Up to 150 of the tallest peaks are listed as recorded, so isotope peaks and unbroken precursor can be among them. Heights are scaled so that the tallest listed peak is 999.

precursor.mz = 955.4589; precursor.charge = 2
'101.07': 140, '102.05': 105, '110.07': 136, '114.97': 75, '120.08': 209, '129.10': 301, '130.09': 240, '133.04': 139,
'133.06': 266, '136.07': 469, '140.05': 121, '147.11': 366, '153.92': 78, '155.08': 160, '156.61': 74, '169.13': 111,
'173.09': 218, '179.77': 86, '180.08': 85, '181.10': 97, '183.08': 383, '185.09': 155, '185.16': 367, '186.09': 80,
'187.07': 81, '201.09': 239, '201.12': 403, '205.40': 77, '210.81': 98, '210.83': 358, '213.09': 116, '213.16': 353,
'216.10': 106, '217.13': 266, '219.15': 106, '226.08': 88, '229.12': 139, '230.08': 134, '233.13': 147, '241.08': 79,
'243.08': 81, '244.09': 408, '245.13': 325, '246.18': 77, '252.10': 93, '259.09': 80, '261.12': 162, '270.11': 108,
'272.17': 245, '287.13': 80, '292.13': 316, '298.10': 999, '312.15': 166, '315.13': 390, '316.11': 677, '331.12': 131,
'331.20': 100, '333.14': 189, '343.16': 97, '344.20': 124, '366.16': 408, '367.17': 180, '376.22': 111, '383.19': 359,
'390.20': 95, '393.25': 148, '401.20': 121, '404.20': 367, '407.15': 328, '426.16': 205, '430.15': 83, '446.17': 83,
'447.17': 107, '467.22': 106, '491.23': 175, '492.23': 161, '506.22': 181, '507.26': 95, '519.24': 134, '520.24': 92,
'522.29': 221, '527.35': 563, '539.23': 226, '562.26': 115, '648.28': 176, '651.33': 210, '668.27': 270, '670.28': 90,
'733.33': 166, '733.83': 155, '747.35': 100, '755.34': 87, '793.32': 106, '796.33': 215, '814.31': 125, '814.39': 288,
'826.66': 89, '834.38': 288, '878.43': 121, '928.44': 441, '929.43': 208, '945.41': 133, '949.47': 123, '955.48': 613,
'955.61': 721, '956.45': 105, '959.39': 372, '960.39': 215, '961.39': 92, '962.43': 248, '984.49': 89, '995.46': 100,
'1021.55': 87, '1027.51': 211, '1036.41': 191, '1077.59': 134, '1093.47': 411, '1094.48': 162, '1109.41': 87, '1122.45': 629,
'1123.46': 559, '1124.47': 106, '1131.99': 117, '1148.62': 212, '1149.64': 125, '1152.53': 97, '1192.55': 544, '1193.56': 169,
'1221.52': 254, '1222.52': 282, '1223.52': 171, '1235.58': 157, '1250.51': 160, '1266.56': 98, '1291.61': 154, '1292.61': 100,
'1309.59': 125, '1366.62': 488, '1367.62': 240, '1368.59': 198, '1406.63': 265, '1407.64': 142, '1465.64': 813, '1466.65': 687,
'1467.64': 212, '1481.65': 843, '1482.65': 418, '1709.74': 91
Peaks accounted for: 101.07 = immonium Q | 102.05 = immonium E | 129.10 = y1-H2O | 130.09 = y1-NH3 | 136.07 = immonium Y | 147.11 = y1 | 185.16 = a2 | 213.16 = b2 | 376.22 = b3 | 390.20 = y3 | 519.24 = y4 | 520.24 = y4 iso1 | 648.28 = y5 | 747.35 = y6 | 834.38 = y7 | 945.41 = y8-NH3 | 962.43 = y8 | 1093.47 = y9 | 1094.48 = y9 iso1 | 1192.55 = y10 | 1193.56 = y10 iso1 | 1291.61 = y11 | 1292.61 = y11 iso1 | 1406.63 = y12 | 1407.64 = y12 iso1
Suggested sequence: VIYQDVVMQSVEEENK (almost certain)
PTMs: none | Molecular formula: C82H132N20O30S | Backbone bonds with an ion: 13 of 15 | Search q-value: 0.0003 | From protein: Lethal(2) giant larvae protein homolog 1-like isoform X1 (LOC116296285, A0A6P8I5D4) | Cleavage: one end was not made by the enzyme | Order not fixed by the main ion series: V1-I2, E14-N15

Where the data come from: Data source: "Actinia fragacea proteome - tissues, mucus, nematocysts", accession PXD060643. The sample comes from Actinia fragacea. Recorded for this sample: extract: SDT buffer protein extract, trypsin digest. Proteolysis was carried out with trypsin. Data were collected with HCD fragmentation on Q Exactive HF.